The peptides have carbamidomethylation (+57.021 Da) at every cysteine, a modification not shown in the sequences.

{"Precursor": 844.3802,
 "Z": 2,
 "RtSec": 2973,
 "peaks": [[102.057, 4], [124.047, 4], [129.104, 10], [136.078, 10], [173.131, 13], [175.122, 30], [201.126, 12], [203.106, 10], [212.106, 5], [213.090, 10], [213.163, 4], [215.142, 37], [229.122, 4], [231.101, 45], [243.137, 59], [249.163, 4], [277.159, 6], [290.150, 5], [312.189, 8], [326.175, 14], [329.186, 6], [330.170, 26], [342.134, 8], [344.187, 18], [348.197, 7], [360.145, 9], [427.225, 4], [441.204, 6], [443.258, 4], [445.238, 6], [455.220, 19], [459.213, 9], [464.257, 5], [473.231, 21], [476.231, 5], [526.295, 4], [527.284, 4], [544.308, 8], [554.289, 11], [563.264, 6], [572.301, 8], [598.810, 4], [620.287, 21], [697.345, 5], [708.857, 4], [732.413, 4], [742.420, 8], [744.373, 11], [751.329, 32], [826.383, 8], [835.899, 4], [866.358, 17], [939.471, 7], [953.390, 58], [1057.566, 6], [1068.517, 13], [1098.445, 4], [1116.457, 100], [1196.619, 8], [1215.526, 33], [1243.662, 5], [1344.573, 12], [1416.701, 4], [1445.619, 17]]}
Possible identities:
* LETEVYSDMGSWDR - confident
PTMs: none
Calculated mass: 1686.7196 Da
Precursor mass error: +15.6 ppm
Bonds covered: 12 of 13
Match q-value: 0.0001
Neutral mass: 1686.746 Da
Peak assignments: {"imm(E)": 102.057, "imm(Y)": 136.078, "y(1)": 175.122, "internal-EV-CO": 201.126, "internal-ET-CO": 203.106, "internal-ET-H2O": 213.090, "a(2)": 215.142, "internal-EV": 229.122, "internal-ET": 231.101, "b(2)": 243.137, "y(2)": 290.150, "b(3)-H2O": 326.175, "internal-TEV": 330.170, "internal-ETE-H2O": 342.134, "b(3)": 344.187, "internal-ETE": 360.145, "a(4)": 445.238, "b(4)-H2O": 455.220, "internal-ETEV": 459.213, "b(4)": 473.231, "y(3)": 476.231, "a(5)": 544.308, "b(5)-H2O": 554.289, "y(4)": 563.264, "b(5)": 572.301, "y(5)": 620.287, "y(6)": 751.329, "y(7)": 866.358, "y(8)": 953.390, "y(9)-H2O": 1098.445, "y(9)": 1116.457, "y(10)": 1215.526, "y(11)": 1344.573, "y(12)": 1445.619}

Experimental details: Conditions of this sample: material: bacterial cells; medium: meat simulation medium; time: exponential growth phase. Cleaved with trypsin. Which instrument and fragmentation? Q Exactive HF-X and HCD.